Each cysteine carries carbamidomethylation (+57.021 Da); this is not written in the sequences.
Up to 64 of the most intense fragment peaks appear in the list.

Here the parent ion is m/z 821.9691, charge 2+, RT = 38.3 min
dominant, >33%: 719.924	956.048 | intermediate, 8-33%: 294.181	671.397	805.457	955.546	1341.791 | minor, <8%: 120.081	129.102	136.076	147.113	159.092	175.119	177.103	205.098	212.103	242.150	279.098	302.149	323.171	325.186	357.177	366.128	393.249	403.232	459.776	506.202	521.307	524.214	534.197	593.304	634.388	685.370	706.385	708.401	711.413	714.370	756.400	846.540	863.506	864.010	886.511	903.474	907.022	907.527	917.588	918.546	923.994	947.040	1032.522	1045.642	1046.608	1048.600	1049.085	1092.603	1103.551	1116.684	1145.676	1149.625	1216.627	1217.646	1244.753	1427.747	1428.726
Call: GFPPGAAQALVLQVFK
Conf.: 0.99
Molecular formula: C79H123N19O19
Calculated mass: 1641.9243 Da
Matched intensity: 44%
Cleavages seen: 11 of 15
Protein match: NudC domain-containing protein 3 (NUDCD3, Q8IVD9)
Organism: Homo sapiens
Residues whose order the peaks leave open: G1-F2, P4-A6, L10-V11
Peak annotations: 120.08 [imm F], 129.10 [y1-H2O], 147.11 [y1], 177.10 [a2], 205.10 [b2], 242.15 [int(LQ)], 294.18 [y2], 302.15 [b3], 323.17 [int(PPGA)], 393.25 [y3], 521.31 [y4], 634.39 [y5], 671.40 [y13^2+], 711.41 [y14-NH3^2+], 719.92 [y14^2+], 846.54 [y7], 917.59 [y8], 1045.64 [y9], 1116.68 [y10], 1341.79 [y13]

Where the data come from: Organism(s): Homo sapiens. Conditions of this sample: run type: fraction series; strain: Hep3B; material: cells; health: hepatocellular carcinoma; method: Q Exactive, data-dependent LC-MS/MS; fraction: fraction 21. The experiment used HCD for fragmentation.